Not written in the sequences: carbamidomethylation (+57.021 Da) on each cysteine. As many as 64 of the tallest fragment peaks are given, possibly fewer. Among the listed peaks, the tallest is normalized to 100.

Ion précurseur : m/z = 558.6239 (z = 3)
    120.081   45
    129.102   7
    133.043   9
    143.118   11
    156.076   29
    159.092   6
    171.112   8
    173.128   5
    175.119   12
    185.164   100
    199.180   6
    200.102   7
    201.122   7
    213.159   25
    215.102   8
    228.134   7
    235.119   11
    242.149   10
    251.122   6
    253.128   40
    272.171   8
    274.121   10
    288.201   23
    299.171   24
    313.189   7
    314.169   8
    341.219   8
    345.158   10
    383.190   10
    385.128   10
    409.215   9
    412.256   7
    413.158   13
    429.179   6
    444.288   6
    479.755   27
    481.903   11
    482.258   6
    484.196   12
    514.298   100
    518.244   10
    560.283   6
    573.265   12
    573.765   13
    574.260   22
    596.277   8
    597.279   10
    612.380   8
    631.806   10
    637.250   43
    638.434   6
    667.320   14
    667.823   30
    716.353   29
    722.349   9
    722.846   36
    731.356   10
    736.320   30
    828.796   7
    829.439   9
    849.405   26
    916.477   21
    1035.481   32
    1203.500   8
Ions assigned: y1 +H = 156.076, y2 +P = 253.128, y3 +C = 413.158, y5 +SH = 637.250, y6 +V = 736.320, y7 +L = 849.405, y8 +W = 1035.481, y8++ = 518.244, y10++ +VQ = 631.806, y11++ +A = 667.320, y12++ +Q = 731.356, b2 +VL = 213.159, b3 +Q = 341.219, b4 +A = 412.256, y2-H2O = 235.119, y9-H2O++ = 573.265, y9-NH3++ = 573.765, y12-H2O++ = 722.349, y12-NH3++ = 722.846, a2 = 185.164, internal AV-CO = 143.118, internal AV = 171.112, internal QA = 200.102, internal VQ = 228.134, internal LQ = 242.149, internal QAV = 299.171, internal LQA = 313.189, internal SHC = 385.128, internal VSHC = 484.196, Imm-C(cam) = 133.043, Imm-W = 159.092
Best match: VLQAVQWLVSHCPH [very high, 99%]
Modifications: only the fixed ones; Elemental formula: C76H116N22O19S; Calculated monoisotopic mass: 1672.8508 Da; Error: -0.5 ppm; Matched intensity: 54%; Protein match: Germinal-center associated nuclear protein (MCM3AP, O60318); Protein positions: 1550-1563; Measured neutral mass: 1672.850 Da
Apparently also in the isolation window: VDVVCLASLSDPELR (3+), giving y1 = 175.119, b2 = 215.102, y2 = 288.201, b3 = 314.169, y4 = 514.298, y6 = 716.353, y7 = 829.439, y8 = 916.477

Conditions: The sample was prepared from Homo sapiens. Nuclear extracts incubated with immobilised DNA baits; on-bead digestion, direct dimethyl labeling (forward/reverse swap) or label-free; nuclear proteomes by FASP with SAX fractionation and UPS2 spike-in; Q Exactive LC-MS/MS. Sample conditions: strain: K562; treatment: none (nuclear proteome); extract: nuclear extract, FASP digest; method: label-free, SAX fractionation; fraction: SAX pH 6. Ion dissociation was performed by HCD.